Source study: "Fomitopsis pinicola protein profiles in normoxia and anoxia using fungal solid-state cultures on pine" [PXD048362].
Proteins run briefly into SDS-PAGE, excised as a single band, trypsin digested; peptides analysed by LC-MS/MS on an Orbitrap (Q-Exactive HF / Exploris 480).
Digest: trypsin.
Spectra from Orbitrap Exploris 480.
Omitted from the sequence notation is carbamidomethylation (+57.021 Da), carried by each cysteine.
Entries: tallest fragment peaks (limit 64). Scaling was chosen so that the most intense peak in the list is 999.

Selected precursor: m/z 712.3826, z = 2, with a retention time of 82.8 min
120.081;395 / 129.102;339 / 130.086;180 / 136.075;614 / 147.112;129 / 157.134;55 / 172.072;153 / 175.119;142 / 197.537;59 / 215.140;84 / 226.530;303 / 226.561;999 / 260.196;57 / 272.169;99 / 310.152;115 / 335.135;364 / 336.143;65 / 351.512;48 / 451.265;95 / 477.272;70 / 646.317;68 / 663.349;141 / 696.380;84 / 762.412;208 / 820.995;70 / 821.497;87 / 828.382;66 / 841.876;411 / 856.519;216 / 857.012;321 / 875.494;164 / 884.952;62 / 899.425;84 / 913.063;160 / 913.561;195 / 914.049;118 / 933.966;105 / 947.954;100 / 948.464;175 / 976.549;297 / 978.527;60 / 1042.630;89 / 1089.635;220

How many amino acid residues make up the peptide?
The peptide is 12 residues long.

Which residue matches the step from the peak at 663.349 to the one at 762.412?
Gap of 99.063 observed, consistent with residue mass 99.068 for valine (V).

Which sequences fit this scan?
NGYLTIVPDYLR
Chance of being right: 0.99

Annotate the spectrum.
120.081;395 ? / 129.102;339 ? / 130.086;180 ? / 136.075;614 immonium Y / 147.112;129 ? / 157.134;55 ? / 172.072;153 b(2)+ / 175.119;142 y(1)+ / 197.537;59 ? / 215.140;84 ? / 226.530;303 ? / 226.561;999 ? / 260.196;57 ? / 272.169;99 ? / 310.152;115 ? / 335.135;364 b(3)+ / 336.143;65 ? / 351.512;48 ? / 451.265;95 y(3)+ / 477.272;70 ? / 646.317;68 y(5)-NH3+ / 663.349;141 y(5)+ / 696.380;84 ? / 762.412;208 y(6)+ / 820.995;70 ? / 821.497;87 ? / 828.382;66 ? / 841.876;411 ? / 856.519;216 ? / 857.012;321 ? / 875.494;164 y(7)+ / 884.952;62 ? / 899.425;84 ? / 913.063;160 ? / 913.561;195 ? / 914.049;118 ? / 933.966;105 ? / 947.954;100 ? / 948.464;175 ? / 976.549;297 y(8)+ / 978.527;60 ? / 1042.630;89 ? / 1089.635;220 y(9)+